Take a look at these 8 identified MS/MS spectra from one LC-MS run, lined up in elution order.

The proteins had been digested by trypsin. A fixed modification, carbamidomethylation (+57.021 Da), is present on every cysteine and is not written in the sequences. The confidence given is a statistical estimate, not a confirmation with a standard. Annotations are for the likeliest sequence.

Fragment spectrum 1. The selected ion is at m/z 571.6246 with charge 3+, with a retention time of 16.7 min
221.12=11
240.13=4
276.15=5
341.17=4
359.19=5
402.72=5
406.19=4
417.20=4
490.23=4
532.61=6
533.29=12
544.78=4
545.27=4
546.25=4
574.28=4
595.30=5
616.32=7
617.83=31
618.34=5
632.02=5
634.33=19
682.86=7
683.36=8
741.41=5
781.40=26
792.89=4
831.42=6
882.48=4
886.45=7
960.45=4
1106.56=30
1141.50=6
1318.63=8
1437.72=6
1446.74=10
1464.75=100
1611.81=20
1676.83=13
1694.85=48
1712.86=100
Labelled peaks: 276.15 (y2); 533.29 (y4); 634.33 (y5); 781.40 (y6); 1106.56 (y9); 617.83 (y10(2+)); 1464.75 (y12); 1611.81 (y13); 417.20 (b7(2+)); 1437.72 (b12); 616.32 (y5-H2O); 544.78 (y9-H2O(2+)); 545.27 (y9-NH3(2+)); 1446.74 (y12-H2O); 221.12 (a2); 1712.86 (precursor); 574.28 (int(PEVFT))
Proposed sequence: TFTEKPEVFTKEEK (99%)
Error: -8.7 ppm
Backbone bonds with an ion: 9 of 13
Observed mass: 1711.852 Da
Stretches of unproven order: T3-E4, P6-E7, K11-E12, E13-K14

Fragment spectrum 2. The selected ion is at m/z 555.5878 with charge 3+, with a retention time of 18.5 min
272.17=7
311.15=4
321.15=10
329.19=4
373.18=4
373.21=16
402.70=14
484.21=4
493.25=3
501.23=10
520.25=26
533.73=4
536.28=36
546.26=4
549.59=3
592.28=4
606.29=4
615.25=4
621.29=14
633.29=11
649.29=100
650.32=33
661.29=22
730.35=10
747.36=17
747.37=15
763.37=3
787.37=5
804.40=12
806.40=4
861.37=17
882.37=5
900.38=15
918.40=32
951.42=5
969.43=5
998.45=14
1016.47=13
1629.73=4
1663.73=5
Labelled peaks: 272.17 (y2); 373.21 (y3); 536.28 (y4); 650.32 (y5); 747.37 (y6); 804.40 (y7); 402.70 (y7(2+)); 1016.47 (y9); 373.18 (b3); 520.25 (b4); 649.29 (b5); 861.37 (b7); 918.40 (b8); 633.29 (y5-NH3); 730.35 (y6-NH3); 787.37 (y7-NH3); 998.45 (y9-H2O); 900.38 (b8-H2O); 621.29 (a5); 549.59 (precursor-H2O(3+))
Proposed sequence: SREFEPDGPNYTPR (99%)
Error: -10.5 ppm
Backbone bonds with an ion: 9 of 13
Observed mass: 1663.742 Da
Stretches of unproven order: S1-E3, P6-D7, P13-R14

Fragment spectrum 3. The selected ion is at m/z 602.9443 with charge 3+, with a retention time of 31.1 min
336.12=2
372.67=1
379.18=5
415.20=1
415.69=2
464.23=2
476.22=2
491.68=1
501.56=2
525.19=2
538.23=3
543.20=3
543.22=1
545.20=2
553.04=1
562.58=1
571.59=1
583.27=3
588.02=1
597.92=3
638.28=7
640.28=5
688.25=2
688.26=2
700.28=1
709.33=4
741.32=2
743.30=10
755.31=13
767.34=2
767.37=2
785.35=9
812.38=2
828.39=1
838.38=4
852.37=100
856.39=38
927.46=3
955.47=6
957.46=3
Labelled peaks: 583.27 (y5); 640.28 (y6); 755.31 (y7); 852.37 (y8); 476.22 (y9(2+)); 638.28 (b6); 785.35 (b7); 856.39 (b8); 955.47 (b9); 767.34 (b7-H2O); 838.38 (b8-H2O); 828.39 (a8); 927.46 (a9); 543.20 (int(PDGDGT))
Proposed sequence: GINHDTFAVPDGDGTYK (90%)
Error: -6.1 ppm
Backbone bonds with an ion: 7 of 16
Observed mass: 1805.811 Da
Stretches of unproven order: G1-T6, D13-K17

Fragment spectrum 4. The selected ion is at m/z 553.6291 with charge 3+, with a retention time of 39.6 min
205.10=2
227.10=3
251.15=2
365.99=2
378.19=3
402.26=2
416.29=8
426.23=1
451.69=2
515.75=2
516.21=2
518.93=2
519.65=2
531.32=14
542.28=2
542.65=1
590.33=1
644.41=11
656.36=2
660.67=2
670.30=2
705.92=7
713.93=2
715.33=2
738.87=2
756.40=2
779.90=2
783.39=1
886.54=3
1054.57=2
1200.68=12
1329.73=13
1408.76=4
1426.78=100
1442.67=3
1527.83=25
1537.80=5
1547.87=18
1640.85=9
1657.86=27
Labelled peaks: 416.29 (y3); 531.32 (y4); 644.41 (y5); 886.54 (y7); 1200.68 (y10); 1329.73 (y11); 1426.78 (y12); 1527.83 (y13); 451.69 (b8(2+)); 1054.57 (y9-H2O); 656.36 (y11-H2O(2+)); 1408.76 (y12-H2O); 205.10 (a2); 227.10 (int(PE)); 426.23 (int(PEKA)); 670.30 (int(PEKADE))
Proposed sequence: MTPEKADELIDKLR (99%)
Error: -3.3 ppm
Backbone bonds with an ion: 9 of 13
Observed mass: 1657.865 Da
Stretches of unproven order: K5-D7, K12-R14

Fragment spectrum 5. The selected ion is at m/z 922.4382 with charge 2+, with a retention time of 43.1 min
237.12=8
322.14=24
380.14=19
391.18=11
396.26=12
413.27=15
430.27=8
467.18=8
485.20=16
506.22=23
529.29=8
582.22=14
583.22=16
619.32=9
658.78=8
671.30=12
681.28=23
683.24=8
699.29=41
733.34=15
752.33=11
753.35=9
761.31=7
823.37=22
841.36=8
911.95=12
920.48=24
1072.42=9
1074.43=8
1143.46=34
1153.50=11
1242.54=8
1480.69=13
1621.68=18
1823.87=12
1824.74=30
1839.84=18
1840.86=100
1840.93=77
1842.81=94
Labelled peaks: 506.22 (y4); 733.34 (y6); 1153.50 (y9); 658.78 (y10(2+)); 823.37 (y13(2+)); 413.27 (b4)
Proposed sequence: VVITDYQYENIDSER (90%)
Error: -0.9 ppm
Backbone bonds with an ion: 6 of 14
Observed mass: 1842.862 Da
Stretches of unproven order: I3-T4, Q7-E9, N10-I11, D12-R15

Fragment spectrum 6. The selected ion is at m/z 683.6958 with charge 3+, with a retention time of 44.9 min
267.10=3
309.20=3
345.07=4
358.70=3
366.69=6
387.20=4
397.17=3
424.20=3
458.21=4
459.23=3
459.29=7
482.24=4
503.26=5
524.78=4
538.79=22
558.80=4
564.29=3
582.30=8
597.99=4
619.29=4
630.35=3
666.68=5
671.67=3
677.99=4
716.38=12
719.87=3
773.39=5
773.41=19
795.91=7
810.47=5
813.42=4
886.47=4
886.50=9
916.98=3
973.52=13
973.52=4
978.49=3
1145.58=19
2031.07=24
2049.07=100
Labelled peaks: 459.29 (y4); 716.38 (y6); 358.70 (y6(2+)); 773.41 (y7); 387.20 (y7(2+)); 886.50 (y8); 973.52 (y9); 267.10 (b2); 482.24 (b9(2+)); 538.79 (b10(2+)); 582.30 (b11(2+)); 795.91 (b15(2+)); 366.69 (b7-NH3(2+)); 424.20 (b8-NH3(2+)); 1145.58 (b11-H2O); 630.35 (b12-NH3(2+)); 2049.07 (precursor)
Proposed sequence: EHVAKPSDVLSIGQEIQAK (90%)
Error: -12.0 ppm
Backbone bonds with an ion: 7 of 18
Observed mass: 2048.066 Da
Stretches of unproven order: E1-H2, V3-V9, Q14-E15, I16-K19

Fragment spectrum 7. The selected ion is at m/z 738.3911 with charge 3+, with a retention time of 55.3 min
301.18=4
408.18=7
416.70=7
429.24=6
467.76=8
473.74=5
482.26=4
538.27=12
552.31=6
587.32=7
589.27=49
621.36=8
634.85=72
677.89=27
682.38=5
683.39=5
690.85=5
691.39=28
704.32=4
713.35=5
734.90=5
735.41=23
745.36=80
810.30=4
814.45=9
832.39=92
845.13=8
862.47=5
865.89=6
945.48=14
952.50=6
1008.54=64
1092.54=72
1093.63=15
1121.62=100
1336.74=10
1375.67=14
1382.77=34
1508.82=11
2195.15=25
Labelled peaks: 301.18 (y3); 429.24 (y4); 589.27 (y5); 745.36 (y7); 832.39 (y8); 416.70 (y8(2+)); 945.48 (y9); 1092.54 (y10); 682.38 (b6); 1008.54 (b10); 1121.62 (b11); 634.85 (b12(2+)); 691.39 (b13(2+)); 734.90 (b14(2+)); 408.18 (y8-NH3(2+)); 538.27 (y10-NH3(2+)); 862.47 (b8-H2O); 552.31 (b11-H2O(2+)); 1508.82 (b15-NH3); 1093.63 (a11); 587.32 (int(PTAGIF))
Proposed sequence: LRPVESPTAGIFLSGVCQGPK (90%)
Error: -7.2 ppm
Backbone bonds with an ion: 9 of 20
Observed mass: 2212.151 Da
Stretches of unproven order: L1-S6, P7-G10, G15-V16, G19-K21

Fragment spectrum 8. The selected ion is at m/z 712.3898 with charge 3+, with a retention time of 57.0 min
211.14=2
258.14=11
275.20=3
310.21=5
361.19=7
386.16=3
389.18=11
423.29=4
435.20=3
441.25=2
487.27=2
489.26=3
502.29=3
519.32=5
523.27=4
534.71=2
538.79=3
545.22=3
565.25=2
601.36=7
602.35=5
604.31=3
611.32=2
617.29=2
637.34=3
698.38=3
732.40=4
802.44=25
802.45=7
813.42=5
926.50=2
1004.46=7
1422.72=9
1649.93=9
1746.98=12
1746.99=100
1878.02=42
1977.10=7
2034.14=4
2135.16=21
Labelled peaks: 275.20 (y2); 519.32 (y4); 802.45 (y7); 1649.93 (y16); 1746.99 (y17); 1878.02 (y18); 1977.10 (y19); 2034.14 (y20); 258.14 (b3); 389.18 (b4); 698.38 (b7); 361.19 (a4); 2135.16 (precursor); 310.21 (int(PLV)); 441.25 (int(VMPL))
Proposed sequence: TGVMPLVLHGGTGIPADMIKK (90%)
Error: -7.8 ppm
Backbone bonds with an ion: 9 of 20
Observed mass: 2134.148 Da
Stretches of unproven order: L6-V7, L8-I14, P15-D17, M18-I19